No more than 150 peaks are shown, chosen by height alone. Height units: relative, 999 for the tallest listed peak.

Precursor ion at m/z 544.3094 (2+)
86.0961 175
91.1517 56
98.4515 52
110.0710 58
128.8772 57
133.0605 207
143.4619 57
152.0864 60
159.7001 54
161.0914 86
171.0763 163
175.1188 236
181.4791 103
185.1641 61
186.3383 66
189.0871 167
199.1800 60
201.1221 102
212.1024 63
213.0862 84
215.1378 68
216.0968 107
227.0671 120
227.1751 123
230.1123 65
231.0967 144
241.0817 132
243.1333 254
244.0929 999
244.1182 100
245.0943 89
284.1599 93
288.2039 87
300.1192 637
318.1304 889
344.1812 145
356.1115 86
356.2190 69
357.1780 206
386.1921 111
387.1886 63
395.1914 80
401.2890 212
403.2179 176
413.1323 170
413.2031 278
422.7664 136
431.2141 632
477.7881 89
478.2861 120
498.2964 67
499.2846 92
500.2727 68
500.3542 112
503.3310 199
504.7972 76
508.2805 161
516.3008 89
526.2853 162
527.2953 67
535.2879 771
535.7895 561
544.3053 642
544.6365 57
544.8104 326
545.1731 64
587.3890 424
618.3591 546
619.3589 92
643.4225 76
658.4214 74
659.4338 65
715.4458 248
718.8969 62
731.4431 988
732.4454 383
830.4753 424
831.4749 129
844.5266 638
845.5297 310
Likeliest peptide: DQIIDSLKR 99%
Mods: none
Elemental formula: C46H82N14O16
Share of listed intensity explained: 33%
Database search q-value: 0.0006
Organism: Homo sapiens
Peak labels: 175.1188 [y_1]; 503.3310 [y_4]; 618.3591 [y_5]; 731.4431 [y_6]; 844.5266 [y_7]; 422.7664 [y_7 2+]; 244.0929 [b_2]; 357.1780 [b_3]; 477.7881 [y_8-H2O 2+]; 478.2861 [y_8-NH3 2+]; 227.0671 [b_2-NH3]; 216.0968 [a_2]; 86.0961 [L/I immonium]; 245.0943 [b_2 isotope]; 619.3589 [y_5 isotope]; 732.4454 [y_6 isotope]; 845.5297 [y_7 isotope]

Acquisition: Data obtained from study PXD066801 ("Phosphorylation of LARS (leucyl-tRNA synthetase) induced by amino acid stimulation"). Species sampled: Homo sapiens. The proteins had been digested by trypsin. Run on Orbitrap Eclipse.